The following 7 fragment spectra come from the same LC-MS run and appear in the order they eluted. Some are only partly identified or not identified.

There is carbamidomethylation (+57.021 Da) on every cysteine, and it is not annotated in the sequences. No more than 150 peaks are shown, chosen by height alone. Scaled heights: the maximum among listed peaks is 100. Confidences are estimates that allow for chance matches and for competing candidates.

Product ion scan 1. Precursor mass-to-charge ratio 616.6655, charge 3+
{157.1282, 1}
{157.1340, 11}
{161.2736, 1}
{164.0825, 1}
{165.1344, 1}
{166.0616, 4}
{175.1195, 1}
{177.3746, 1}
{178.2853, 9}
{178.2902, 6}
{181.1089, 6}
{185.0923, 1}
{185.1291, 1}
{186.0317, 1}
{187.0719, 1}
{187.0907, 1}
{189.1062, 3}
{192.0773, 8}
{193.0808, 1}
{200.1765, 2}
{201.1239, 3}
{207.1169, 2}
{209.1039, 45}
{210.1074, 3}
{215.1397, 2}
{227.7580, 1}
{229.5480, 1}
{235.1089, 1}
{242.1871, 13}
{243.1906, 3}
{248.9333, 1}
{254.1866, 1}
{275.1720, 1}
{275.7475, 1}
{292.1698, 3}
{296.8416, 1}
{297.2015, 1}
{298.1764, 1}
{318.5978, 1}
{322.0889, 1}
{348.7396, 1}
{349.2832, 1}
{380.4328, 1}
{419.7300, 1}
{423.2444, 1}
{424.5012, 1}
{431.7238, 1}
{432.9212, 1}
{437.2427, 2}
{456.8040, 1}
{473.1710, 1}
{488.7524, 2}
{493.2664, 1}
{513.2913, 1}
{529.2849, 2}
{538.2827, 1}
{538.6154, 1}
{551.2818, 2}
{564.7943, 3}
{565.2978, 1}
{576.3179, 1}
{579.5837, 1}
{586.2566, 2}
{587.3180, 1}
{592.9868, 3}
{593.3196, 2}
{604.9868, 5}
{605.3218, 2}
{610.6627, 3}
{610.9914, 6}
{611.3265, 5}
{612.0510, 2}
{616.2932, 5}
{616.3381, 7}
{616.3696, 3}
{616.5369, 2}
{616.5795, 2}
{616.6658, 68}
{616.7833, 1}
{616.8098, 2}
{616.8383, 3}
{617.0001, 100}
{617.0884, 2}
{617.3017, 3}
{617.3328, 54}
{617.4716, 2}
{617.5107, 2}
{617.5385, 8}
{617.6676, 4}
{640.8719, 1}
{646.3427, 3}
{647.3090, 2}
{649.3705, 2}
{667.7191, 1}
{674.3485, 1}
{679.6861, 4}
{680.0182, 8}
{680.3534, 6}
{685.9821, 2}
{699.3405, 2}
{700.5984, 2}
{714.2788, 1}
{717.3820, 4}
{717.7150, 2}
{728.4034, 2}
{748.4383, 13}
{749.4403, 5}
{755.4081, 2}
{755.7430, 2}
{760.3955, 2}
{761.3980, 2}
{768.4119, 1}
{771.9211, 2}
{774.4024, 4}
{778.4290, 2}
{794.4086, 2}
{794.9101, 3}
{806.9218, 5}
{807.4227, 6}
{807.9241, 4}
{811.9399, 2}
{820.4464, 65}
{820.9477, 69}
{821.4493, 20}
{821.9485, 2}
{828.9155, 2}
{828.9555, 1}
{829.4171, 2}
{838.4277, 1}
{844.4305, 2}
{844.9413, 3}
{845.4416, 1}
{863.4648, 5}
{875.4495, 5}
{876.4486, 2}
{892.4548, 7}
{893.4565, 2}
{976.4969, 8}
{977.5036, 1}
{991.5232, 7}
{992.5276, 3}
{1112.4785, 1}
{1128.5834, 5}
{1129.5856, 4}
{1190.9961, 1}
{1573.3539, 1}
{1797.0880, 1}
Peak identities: none
Top candidate: not identified

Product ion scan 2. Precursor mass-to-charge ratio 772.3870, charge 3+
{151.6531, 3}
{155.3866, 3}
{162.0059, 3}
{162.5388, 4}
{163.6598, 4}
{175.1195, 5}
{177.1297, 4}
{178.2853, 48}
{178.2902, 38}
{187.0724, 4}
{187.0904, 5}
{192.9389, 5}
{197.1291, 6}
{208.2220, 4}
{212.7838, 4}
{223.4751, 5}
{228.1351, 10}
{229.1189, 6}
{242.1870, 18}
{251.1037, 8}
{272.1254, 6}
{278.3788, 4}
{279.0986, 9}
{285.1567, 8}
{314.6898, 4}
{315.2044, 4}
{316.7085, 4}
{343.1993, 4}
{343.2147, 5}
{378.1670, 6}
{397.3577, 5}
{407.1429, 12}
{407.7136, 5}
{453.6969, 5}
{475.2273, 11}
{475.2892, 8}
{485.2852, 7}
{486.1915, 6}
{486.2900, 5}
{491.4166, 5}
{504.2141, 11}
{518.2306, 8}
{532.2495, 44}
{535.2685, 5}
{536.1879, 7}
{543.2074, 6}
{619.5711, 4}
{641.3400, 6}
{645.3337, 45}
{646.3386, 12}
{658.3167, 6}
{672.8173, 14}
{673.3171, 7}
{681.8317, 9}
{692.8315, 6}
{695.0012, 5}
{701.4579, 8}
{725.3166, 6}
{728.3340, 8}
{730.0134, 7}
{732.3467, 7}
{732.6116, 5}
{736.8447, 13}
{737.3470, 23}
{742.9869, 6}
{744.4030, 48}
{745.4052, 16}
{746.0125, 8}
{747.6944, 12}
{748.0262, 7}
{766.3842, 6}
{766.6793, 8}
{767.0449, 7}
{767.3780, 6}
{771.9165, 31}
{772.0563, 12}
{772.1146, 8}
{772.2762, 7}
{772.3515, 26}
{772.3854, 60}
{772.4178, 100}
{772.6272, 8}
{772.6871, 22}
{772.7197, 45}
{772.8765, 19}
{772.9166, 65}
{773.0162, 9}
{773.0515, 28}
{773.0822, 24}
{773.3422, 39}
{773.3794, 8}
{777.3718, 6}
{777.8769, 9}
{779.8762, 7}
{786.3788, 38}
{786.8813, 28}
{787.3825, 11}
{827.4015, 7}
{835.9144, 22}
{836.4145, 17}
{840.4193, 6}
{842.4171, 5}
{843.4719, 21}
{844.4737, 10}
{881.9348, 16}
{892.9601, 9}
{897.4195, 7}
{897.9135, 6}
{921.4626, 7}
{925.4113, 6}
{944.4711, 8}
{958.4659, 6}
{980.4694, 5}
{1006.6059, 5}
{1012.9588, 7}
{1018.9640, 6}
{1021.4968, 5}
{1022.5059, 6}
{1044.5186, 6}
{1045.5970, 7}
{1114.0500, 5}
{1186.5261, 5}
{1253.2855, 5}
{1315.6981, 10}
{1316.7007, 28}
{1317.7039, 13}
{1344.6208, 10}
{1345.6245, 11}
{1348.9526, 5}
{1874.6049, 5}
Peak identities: y1 +R (175.1195) | y4 +GNE (475.2273) | y5 +G (532.2495) | y6 +I (645.3337) | y7 +V (744.4030) | y8 +V (843.4719) | y17++ (944.4711) | b2 +LD (229.1189) | b6 (641.3400) | b12 (1344.6208) | b12++ (672.8173) | b13++ +Q (736.8447) | b14++ +V (786.3788) | b15++ +V (835.9144) | b13-NH3++ (728.3340) | b14-H2O++ (777.3718) | b15-NH3++ (827.4015) | prec-H2O+++ (766.3842) | prec+++ (772.3854) | internal IGG (228.1351) | y6 isotope (646.3386) | b12++ isotope (673.3171) | y7 isotope (745.4052) | b14-H2O++ isotope (777.8769) | b14++ isotope (786.8813) | b14++ 2nd isotope (787.3825) | b15++ isotope (836.4145) | y8 isotope (844.4737) | b12 isotope (1345.6245)
Top candidate: LDQAGRPYNE(me)GEQVVIGGNER
Confidence in the match: about even
Not ruled out: LDQAGRPYNEGE(me)QVVIGGNER (about even)
Organism: Escherichia coli

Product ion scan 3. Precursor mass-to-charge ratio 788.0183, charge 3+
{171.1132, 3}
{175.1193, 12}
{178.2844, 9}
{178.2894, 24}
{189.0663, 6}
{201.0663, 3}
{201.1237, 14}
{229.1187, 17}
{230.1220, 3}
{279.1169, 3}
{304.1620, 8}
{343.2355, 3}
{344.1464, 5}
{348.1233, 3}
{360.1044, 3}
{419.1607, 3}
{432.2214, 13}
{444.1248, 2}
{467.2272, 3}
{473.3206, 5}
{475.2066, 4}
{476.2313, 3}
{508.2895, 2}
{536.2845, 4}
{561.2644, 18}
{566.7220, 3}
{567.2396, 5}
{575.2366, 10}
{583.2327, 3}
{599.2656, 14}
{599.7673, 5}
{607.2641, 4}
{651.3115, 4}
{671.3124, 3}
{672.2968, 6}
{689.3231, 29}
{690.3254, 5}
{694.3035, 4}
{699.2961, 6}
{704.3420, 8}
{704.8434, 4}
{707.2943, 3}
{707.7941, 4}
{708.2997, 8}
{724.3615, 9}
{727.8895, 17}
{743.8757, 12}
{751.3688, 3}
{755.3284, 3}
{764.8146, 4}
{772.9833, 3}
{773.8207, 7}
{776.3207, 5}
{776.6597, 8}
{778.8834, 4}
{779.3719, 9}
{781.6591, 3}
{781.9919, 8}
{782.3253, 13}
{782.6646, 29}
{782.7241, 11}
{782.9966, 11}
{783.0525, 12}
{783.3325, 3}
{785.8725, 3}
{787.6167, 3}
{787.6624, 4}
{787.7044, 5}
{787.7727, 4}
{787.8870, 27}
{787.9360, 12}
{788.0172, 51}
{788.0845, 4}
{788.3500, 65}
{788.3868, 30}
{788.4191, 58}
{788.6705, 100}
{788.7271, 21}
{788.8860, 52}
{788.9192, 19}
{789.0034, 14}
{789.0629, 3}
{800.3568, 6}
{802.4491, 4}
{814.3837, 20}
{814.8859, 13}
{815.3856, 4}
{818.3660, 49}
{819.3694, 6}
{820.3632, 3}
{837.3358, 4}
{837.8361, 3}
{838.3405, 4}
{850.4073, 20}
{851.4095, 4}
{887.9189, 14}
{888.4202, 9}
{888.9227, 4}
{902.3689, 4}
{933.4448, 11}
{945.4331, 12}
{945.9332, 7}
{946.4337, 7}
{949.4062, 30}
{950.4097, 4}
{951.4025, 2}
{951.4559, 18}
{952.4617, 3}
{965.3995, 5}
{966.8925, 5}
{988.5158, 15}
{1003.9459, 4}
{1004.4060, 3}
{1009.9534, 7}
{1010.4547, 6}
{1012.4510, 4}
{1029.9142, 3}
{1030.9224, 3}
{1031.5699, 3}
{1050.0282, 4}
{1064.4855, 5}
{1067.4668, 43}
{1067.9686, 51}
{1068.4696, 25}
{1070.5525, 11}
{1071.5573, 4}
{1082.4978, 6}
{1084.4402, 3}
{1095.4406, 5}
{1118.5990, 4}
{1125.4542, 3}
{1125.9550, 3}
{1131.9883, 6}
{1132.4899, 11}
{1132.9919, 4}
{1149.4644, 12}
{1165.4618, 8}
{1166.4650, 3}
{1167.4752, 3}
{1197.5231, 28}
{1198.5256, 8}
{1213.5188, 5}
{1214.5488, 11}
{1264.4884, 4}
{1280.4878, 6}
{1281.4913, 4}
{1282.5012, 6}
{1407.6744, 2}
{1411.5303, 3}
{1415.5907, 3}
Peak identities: none
Top candidate: none found

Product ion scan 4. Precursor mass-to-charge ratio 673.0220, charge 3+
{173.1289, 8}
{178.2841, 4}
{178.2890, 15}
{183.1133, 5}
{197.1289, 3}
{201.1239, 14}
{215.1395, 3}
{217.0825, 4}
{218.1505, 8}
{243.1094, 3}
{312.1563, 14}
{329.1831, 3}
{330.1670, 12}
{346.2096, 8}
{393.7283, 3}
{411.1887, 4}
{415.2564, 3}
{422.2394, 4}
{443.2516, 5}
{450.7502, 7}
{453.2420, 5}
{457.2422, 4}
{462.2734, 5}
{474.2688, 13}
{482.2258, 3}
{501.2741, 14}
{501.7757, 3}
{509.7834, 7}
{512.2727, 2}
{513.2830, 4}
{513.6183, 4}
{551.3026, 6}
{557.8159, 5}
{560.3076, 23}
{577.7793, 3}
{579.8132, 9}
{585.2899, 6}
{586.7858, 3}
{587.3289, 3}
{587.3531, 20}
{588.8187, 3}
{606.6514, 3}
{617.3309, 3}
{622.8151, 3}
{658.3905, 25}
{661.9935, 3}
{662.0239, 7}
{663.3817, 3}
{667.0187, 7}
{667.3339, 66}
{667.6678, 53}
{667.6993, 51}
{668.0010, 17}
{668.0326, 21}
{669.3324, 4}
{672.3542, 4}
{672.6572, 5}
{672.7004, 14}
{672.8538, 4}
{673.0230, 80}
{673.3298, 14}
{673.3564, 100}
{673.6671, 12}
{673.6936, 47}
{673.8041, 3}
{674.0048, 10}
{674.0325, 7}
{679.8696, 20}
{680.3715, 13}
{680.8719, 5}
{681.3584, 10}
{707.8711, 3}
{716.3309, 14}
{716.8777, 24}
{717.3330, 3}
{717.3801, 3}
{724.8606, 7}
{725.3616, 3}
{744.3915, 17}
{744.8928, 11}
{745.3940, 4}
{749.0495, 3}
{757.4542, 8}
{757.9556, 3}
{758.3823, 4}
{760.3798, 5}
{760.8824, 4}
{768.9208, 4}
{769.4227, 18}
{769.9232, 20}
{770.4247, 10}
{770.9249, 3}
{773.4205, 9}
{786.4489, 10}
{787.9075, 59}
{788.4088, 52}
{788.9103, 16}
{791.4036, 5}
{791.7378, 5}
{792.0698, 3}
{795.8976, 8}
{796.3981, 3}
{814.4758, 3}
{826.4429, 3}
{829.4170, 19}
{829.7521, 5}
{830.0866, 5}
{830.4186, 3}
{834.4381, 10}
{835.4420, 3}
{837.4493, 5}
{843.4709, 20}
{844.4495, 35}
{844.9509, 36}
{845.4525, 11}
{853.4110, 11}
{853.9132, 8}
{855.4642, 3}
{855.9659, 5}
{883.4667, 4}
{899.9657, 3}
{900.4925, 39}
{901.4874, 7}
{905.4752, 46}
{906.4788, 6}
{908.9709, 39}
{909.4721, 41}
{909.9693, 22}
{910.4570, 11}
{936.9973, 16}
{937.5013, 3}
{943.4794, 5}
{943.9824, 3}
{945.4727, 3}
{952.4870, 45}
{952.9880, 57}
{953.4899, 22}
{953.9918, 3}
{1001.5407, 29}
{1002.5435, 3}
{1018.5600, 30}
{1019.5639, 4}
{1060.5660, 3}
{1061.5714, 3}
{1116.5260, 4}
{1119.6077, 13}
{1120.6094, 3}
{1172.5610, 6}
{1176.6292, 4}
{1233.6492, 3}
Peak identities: none
Top candidate: not identified

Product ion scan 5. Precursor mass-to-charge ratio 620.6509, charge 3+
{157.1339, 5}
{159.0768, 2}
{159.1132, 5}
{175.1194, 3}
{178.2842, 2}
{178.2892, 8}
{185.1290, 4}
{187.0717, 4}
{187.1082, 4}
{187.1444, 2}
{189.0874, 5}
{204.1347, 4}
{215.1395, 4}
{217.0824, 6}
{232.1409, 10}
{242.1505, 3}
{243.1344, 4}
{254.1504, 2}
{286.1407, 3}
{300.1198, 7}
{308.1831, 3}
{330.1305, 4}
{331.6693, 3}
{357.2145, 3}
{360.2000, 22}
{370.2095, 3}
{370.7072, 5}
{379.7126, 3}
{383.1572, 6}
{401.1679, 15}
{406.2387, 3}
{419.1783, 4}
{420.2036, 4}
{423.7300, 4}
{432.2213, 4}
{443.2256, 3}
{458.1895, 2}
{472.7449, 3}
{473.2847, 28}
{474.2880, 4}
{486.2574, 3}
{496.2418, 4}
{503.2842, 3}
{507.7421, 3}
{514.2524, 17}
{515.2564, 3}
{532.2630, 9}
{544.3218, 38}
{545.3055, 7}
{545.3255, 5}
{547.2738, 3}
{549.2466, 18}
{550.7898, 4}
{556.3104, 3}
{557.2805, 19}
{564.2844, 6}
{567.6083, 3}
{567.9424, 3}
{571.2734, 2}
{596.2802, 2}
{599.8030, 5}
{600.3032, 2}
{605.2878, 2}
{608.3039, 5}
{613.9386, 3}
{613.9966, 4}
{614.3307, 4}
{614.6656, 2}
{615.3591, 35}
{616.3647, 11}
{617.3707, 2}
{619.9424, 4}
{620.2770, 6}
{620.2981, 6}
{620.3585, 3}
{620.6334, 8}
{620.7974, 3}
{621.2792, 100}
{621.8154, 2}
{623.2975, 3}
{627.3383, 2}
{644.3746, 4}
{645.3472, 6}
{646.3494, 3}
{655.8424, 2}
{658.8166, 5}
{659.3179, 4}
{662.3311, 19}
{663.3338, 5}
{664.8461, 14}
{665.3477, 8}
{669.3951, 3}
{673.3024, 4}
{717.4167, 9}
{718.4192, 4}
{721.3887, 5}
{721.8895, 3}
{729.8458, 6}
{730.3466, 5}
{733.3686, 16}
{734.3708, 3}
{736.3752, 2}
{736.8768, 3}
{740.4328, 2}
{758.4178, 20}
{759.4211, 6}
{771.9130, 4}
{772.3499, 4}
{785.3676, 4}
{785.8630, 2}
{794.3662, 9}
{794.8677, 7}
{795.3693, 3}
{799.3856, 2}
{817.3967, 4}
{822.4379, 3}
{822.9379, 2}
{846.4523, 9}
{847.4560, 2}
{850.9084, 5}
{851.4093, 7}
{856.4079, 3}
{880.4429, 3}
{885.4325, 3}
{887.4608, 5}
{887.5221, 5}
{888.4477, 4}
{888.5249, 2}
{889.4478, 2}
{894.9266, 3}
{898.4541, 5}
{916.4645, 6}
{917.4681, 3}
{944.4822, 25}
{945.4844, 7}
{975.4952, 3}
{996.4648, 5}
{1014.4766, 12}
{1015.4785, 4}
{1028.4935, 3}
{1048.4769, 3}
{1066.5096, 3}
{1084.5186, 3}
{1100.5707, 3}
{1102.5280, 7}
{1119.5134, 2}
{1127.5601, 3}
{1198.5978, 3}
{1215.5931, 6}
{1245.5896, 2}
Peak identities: y1 +R (175.1194) | y2 +G (232.1409) | y3 +Q (360.2000) | y4 +I (473.2847) | y5 +A (544.3218) | y6 +A (615.3591) | y6++ (308.1831) | y7 +E(me) (758.4178) | y7++ (379.7126) | y8 +E (887.4608) | y9 +G (944.4822) | y9++ (472.7449) | y11 +GV (1100.5707) | y11++ (550.7898) | y12 +D (1215.5931) | y12++ (608.3039) | y13++ +I (664.8461) | y14++ +I (721.3887) | y15++ +T (771.9130) | y16++ +T (822.4379) | b2 +DT (217.0824) | b4 +TT (419.1783) | b5 +I (532.2630) | b6 +I (645.3472) | b8 +DG (817.3967) | b9 +V (916.4645) | b11 +GE (1102.5280) | b12 +E(me) (1245.5896) | y7-H2O++ (370.7072) | y13-H2O++ (655.8424) | b3-H2O (300.1198) | b4-H2O (401.1679) | b5-H2O (514.2524) | b6-H2O (627.3383) | b8-H2O (799.3856) | b9-H2O (898.4541) | b11-H2O (1084.5186) | a2 (189.0874) | internal AI-CO (157.1339) | internal GE-CO (159.0768) | internal AI (185.1290) | internal GE (187.0717) | internal TI-CO (187.1444) | internal TI (215.1395) | internal IQ (242.1505) | internal IDG (286.1407) | internal GEE(me) (330.1305) | internal AIQG (370.2095) | y4 isotope (474.2880) | b5-H2O isotope (515.2564) | y5 isotope (545.3255) | y6 isotope (616.3647) | y6 2nd isotope (617.3707) | b6 isotope (646.3494) | y13++ isotope (665.3477) | y14++ isotope (721.8895) | y7 isotope (759.4211) | y16++ isotope (822.9379) | b9 isotope (917.4681) | y9 isotope (945.4844)
Top candidate: DTTTIIDGVGEE(me)AAIQGR
Confidence in the match: highly likely
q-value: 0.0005; Organism: Escherichia coli

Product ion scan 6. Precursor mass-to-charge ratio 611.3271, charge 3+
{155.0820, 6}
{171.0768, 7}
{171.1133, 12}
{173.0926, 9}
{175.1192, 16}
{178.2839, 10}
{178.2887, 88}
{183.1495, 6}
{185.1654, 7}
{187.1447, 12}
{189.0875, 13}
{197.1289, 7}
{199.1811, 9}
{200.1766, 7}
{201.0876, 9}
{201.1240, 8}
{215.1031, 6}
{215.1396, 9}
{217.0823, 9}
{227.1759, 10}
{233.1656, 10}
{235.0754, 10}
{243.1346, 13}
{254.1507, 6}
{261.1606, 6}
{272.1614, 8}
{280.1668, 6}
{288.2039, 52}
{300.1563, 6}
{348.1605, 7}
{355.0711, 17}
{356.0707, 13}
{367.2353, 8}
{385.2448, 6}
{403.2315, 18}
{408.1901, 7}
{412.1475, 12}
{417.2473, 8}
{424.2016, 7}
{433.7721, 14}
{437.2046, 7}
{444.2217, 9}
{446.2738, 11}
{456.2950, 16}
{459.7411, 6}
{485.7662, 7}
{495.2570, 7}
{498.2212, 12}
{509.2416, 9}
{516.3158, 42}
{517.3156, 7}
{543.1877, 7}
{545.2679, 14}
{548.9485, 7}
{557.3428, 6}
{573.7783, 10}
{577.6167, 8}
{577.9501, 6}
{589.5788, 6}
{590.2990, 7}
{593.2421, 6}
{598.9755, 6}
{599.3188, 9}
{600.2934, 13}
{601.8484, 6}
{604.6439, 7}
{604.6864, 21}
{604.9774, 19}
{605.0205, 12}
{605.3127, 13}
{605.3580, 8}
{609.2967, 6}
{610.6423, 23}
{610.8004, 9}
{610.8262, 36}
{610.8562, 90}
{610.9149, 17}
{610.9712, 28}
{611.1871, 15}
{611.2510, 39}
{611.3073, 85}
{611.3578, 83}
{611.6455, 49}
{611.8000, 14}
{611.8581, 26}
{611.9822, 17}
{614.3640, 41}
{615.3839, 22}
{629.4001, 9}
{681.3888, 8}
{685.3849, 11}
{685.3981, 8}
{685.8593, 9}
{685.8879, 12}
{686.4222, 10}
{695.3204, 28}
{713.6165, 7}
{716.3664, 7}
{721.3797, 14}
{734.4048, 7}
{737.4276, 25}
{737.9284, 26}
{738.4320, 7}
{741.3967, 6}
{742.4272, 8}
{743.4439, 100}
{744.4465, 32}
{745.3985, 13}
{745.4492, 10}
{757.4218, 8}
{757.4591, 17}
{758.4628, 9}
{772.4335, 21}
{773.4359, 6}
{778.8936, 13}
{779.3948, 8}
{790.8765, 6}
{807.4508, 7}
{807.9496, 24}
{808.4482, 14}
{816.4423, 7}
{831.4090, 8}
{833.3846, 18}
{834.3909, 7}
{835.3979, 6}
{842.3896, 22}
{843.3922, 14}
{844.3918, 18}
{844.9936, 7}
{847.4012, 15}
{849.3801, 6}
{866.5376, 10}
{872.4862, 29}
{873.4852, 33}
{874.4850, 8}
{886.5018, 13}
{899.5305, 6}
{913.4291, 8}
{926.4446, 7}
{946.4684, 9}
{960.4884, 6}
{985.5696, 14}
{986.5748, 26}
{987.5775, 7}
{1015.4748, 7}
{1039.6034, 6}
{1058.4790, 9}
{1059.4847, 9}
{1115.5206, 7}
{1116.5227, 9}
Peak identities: y1 +R (175.1192) | y2 +I (288.2039) | y3 +D (403.2315) | y4 +L (516.3158) | y5 +V (615.3839) | y6 +A (686.4222) | y7 +G (743.4439) | y8 +E (872.4862) | y9 +L (985.5696) | b7 (847.4012) | b7++ (424.2016) | b8 +L (960.4884) | b9++ +E (545.2679) | b10++ +G (573.7783) | b11++ +A (609.2967) | b11-H2O++ (600.2934) | internal LEG (300.1563) | internal ISM(ox) (348.1605) | y4 isotope (517.3156) | y7 isotope (744.4465) | y7 2nd isotope (745.4492)
Top candidate: E(me)RAEISM(ox)LEGAVLDIR
Confidence in the match: less likely
Not ruled out: ERAE(me)ISM(ox)LEGAVLDIR (less likely); ER(me)AEISM(ox)LEGAVLDIR (less likely); ERAEISM(ox)LE(me)GAVLDIR (less likely)

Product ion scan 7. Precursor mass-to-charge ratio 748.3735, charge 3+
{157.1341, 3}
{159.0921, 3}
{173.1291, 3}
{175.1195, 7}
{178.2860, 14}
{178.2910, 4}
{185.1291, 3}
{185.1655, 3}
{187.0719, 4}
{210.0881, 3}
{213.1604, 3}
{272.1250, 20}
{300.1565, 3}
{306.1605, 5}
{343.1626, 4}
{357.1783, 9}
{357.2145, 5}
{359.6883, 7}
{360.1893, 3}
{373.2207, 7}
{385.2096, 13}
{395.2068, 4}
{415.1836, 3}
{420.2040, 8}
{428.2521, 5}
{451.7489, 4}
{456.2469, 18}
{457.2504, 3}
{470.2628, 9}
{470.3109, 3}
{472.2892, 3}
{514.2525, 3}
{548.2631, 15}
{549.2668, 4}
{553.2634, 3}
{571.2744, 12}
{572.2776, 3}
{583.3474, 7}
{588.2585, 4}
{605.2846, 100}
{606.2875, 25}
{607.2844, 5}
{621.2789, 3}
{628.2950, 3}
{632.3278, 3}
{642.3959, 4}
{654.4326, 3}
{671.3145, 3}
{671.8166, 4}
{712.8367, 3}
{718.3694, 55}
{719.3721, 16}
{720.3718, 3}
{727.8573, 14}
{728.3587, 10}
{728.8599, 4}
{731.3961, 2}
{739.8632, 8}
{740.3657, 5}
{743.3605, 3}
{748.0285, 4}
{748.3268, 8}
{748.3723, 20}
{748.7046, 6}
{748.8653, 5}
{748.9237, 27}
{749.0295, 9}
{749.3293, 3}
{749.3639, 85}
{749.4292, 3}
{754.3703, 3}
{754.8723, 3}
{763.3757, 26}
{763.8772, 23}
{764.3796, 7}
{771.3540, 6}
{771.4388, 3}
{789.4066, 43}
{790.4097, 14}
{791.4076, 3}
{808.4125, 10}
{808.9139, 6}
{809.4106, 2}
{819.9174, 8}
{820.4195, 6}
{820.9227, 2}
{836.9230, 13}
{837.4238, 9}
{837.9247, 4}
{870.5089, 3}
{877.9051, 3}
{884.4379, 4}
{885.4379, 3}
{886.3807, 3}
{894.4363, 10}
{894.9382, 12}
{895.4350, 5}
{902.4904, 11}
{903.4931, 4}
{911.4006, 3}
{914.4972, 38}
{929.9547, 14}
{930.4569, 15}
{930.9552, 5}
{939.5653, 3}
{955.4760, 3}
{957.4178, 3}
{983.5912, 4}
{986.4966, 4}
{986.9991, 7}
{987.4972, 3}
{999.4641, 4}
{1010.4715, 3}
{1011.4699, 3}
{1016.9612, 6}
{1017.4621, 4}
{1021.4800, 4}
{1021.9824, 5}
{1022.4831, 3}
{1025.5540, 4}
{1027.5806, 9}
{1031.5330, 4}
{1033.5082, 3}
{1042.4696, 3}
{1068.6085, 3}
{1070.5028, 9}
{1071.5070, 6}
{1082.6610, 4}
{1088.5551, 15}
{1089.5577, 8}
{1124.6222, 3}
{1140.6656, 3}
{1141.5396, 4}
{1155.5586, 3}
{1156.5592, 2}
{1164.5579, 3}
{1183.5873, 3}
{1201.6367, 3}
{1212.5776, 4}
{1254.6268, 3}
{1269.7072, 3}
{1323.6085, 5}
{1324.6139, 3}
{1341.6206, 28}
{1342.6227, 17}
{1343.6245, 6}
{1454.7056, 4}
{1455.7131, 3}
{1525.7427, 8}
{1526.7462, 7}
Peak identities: none
Top candidate: no confident match

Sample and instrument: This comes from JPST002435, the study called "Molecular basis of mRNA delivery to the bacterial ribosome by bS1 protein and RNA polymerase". The sample comes from Escherichia coli. Sample conditions: fraction: peptide SEC fraction 9. Protease used: trypsin. Spectra were recorded on Orbitrap Fusion Lumos using HCD fragmentation.